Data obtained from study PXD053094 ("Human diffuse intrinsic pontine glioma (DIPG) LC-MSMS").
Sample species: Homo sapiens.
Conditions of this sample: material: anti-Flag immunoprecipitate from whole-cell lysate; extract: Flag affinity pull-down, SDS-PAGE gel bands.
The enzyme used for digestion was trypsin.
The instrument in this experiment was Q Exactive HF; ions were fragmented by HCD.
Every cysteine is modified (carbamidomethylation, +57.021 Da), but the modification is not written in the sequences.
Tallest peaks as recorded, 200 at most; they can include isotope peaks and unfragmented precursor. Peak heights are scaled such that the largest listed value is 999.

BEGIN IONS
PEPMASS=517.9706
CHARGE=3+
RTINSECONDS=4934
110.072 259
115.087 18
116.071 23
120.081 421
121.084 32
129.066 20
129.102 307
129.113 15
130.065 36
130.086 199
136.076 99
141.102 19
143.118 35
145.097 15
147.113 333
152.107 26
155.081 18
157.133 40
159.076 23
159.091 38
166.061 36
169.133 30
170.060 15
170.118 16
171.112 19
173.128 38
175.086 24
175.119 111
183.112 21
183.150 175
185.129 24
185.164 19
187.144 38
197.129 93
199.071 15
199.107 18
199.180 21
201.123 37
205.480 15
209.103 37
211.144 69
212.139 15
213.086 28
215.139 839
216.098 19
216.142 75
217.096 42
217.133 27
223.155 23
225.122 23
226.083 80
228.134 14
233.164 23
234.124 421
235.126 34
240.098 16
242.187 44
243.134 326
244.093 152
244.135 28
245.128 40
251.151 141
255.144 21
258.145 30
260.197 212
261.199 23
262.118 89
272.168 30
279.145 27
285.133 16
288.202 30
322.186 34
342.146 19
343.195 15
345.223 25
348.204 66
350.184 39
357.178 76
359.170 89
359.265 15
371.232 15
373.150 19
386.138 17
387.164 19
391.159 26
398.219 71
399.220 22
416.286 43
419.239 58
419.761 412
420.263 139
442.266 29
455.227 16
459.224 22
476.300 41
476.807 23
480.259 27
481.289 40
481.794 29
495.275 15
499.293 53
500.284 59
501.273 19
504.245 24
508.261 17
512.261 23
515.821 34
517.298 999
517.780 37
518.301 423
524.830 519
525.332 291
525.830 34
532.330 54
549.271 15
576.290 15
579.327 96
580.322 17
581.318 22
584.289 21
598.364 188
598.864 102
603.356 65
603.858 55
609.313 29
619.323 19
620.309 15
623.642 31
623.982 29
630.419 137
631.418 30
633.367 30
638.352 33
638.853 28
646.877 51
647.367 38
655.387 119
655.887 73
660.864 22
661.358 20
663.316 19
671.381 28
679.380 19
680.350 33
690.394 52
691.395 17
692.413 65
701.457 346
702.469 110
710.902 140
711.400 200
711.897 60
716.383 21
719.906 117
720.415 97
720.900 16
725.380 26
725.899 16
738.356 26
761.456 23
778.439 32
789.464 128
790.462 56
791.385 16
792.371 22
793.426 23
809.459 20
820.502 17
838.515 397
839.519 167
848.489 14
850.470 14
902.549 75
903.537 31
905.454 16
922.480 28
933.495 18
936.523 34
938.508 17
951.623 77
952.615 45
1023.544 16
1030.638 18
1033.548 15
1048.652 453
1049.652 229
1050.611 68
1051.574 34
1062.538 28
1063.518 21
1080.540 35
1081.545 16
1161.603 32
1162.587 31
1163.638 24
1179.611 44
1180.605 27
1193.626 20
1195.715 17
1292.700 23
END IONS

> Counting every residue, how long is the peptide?
14 amino acid residues.

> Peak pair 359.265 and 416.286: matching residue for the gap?
The spacing comes out at 57.021. That corresponds to glycine (G), residue mass 57.021.

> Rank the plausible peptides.
LENFPIHAITGVLK
Confidence in the match: 0.99
Other possibilities: nothing close

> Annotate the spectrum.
{"110.072": "immonium H", "120.081": "immonium F", "121.084": "immonium F isotope", "129.102": "y1-H2O", "130.086": "y1-NH3", "147.113": "y1", "157.133": "int. AI-CO", "159.076": "int. TG", "183.150": "int. PI-CO", "185.129": "int. AI", "209.103": "int. HA", "211.144": "int. PI", "215.139": "a2", "216.098": "int. EN-CO", "216.142": "a2 isotope", "217.133": "int. FP-CO", "223.155": "int. IH-CO", "225.122": "b2-H2O", "226.083": "int. EN-H2O", "234.124": "int. NF-CO", "235.126": "int. NF-CO isotope", "242.187": "y2-H2O", "243.134": "b2", "244.093": "int. EN", "244.135": "b2 isotope", "245.128": "int. FP", "251.151": "int. IH", "258.145": "int. TGV", "260.197": "y2", "261.199": "y2 isotope", "262.118": "int. NF", "322.186": "int. IHA", "343.195": "int. AITG", "348.204": "int. PIH", "357.178": "b3", "359.170": "int. NFP", "359.265": "y3", "371.232": "int. ITGV", "373.150": "int. ENF-H2O", "391.159": "int. ENF", "416.286": "y4", "419.239": "int. PIHA", "419.761": "y8++", "420.263": "y8++ isotope", "476.300": "y9++", "495.275": "int. FPIH", "504.245": "b4", "515.821": "y10-H2O++", "524.830": "y10++", "525.332": "y10++ isotope", "525.830": "y10++ 2nd isotope", "598.364": "y11++", "598.864": "y11++ isotope", "630.419": "y6", "631.418": "y6 isotope", "646.877": "y12-NH3++", "655.387": "y12++", "655.887": "y12++ isotope", "701.457": "y7", "710.902": "y13-H2O++", "711.400": "y13-NH3++", "711.897": "y13-NH3++ isotope", "719.906": "y13++", "820.502": "y8-H2O", "838.515": "y8", "839.519": "y8 isotope", "905.454": "b8-NH3", "922.480": "b8", "1030.638": "y10-H2O", "1048.652": "y10", "1049.652": "y10 isotope", "1193.626": "b11", "1195.715": "y11", "1292.700": "b12"}

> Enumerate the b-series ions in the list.
b2, b3, b4, b8, b11 and b12.